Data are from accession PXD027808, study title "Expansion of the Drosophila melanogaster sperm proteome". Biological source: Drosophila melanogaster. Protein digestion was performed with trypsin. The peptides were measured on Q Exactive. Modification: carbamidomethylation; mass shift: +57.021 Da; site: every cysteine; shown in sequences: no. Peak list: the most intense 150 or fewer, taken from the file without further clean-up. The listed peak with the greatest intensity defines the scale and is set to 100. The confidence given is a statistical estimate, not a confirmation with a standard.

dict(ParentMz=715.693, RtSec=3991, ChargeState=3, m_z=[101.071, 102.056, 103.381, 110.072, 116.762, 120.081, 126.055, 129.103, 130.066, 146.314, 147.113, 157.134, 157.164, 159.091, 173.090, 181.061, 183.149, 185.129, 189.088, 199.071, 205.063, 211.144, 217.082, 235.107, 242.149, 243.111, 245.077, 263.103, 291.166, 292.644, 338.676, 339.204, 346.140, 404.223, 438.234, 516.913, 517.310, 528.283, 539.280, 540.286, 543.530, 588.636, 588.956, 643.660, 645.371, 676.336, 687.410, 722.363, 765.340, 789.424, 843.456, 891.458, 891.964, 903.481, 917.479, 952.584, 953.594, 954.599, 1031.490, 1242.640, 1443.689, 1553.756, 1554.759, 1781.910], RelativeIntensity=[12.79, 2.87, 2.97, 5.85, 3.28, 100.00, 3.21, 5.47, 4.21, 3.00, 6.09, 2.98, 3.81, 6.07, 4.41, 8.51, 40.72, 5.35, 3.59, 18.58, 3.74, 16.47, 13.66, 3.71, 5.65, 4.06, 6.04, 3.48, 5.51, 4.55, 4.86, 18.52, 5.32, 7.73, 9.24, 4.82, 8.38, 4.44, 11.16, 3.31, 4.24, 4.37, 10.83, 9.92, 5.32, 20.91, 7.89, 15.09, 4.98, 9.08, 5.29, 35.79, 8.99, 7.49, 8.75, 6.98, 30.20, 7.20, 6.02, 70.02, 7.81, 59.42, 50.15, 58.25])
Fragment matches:
147.113	y1
291.166	y3
438.234	y4
539.280	y5
676.336	y6
338.676	y6^2
789.424	y7
917.479	y8
1242.640	y11
722.363	y13^2
1781.910	y16
891.458	y16^2
217.082	b2
129.103	y1-H2O
1553.756	y14-H2O
199.071	b2-H2O
346.140	b3-H2O
102.056	a1
189.088	a2
183.149	PI-CO internal
211.144	PI internal
235.107	SF internal
242.149	IQ internal
339.204	PIQ internal
101.071	imm Q
110.072	imm H
120.081	imm F
540.286	y5 iso1
891.964	y16^2 iso1
1554.759	y14-H2O iso1
Candidates:
- ESFPIQNSPDLQIHTFSGK, 99%
Elemental formula: C96H145N25O31; Monoisotopic mass: 2144.0538 Da